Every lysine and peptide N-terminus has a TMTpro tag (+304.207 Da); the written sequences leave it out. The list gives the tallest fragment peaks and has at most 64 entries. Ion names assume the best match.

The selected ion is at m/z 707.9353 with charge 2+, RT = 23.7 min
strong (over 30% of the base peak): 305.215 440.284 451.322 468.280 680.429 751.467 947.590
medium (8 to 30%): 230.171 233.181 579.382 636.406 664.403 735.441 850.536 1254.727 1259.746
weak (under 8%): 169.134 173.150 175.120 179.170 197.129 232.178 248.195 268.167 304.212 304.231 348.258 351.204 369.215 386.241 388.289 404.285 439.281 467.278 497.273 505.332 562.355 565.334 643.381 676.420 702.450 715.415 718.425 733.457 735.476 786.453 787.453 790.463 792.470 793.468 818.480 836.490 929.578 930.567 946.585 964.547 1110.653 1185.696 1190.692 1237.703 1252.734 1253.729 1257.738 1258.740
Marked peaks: 169.134 internal PV-CO, 197.129 internal PV, 268.167 internal PVA, 305.215 whole tag, 369.215 internal PVAT, 440.284 a1, 451.322 y1, 468.280 b1, 497.273 internal PVATQ, 562.355 y2-NH3, 565.334 b2, 579.382 y2, 636.406 a3, 664.403 b3, 680.429 y3, 733.457 y4-H2O, 735.441 b4, 751.467 y4, 818.480 b5-H2O, 836.490 b5, 850.536 y5, 929.578 y6-H2O, 930.567 y6-NH3, 947.590 y6, 964.547 b6
Shortlist:
* YPVATQK (very high)
Modified residues: only the fixed ones
Chemical formula: C53[13C]14H109N11[15N]4O17
From protein: Microtubule-associated protein 1A (Map1a, Q9QYR6)
Protein's organism: Mus musculus
Measured neutral mass: 1413.856 Da

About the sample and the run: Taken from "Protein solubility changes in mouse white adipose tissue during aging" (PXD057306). Source species: Mus musculus. The sample: run type: fraction series; material: white adipose tissue; fraction: basic pH reverse phase fraction 34. Proteolytic enzyme: trypsin. Instrument: Q Exactive HF, HCD.